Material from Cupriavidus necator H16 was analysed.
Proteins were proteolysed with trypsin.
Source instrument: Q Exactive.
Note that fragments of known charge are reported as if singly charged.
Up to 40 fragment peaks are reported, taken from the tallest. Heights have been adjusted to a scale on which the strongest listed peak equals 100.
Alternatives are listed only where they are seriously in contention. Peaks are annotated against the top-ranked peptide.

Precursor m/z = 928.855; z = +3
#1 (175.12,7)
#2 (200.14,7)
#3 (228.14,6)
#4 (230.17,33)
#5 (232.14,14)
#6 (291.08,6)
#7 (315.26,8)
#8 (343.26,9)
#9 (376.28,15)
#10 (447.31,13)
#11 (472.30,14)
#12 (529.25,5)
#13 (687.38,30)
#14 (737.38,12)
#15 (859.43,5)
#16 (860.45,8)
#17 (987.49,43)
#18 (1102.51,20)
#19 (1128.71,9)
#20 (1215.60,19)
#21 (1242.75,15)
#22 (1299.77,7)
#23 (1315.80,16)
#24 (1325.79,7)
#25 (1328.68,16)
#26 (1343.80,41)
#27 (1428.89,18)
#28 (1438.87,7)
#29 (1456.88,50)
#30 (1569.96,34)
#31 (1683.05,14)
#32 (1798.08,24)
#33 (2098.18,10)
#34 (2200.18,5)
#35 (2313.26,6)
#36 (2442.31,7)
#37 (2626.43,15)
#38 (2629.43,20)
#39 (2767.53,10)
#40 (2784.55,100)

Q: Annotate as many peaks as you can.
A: 175.12 y1, 232.14 y2, 687.38 y7, 859.43 y9, 987.49 y11, 1102.51 y12, 1215.60 y13, 1328.68 y14, 2200.18 y20, 2313.26 y21, 2442.31 y22, 343.26 b1, 472.30 b2, 1128.71 b6, 1242.75 b7, 1343.80 b8, 1456.88 b9, 1569.96 b10, 1683.05 b11, 1798.08 b12, 2098.18 b16, 1325.79 b8-H2O, 1438.87 b9-H2O, 315.26 a1, 1315.80 a8, 1428.89 a9, 2784.55 prec, 230.17 intact tag

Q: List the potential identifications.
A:
1. [TMT6plex]-IEIGK[TMT6plex]ENTIIIDGAGDAAAIEGR: 99%

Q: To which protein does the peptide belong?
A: Chaperonin GroEL (groEL, Q0KDR7), residues 323 to 345.

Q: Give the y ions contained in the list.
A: y1, y2, y7, y9, y11, y12, y13, y14, y20, y21 and y22.

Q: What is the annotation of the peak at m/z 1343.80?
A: You are looking at b8 at m/z 1343.80, which corresponds to the first 8 residues (IEIGKENT), charge 1+.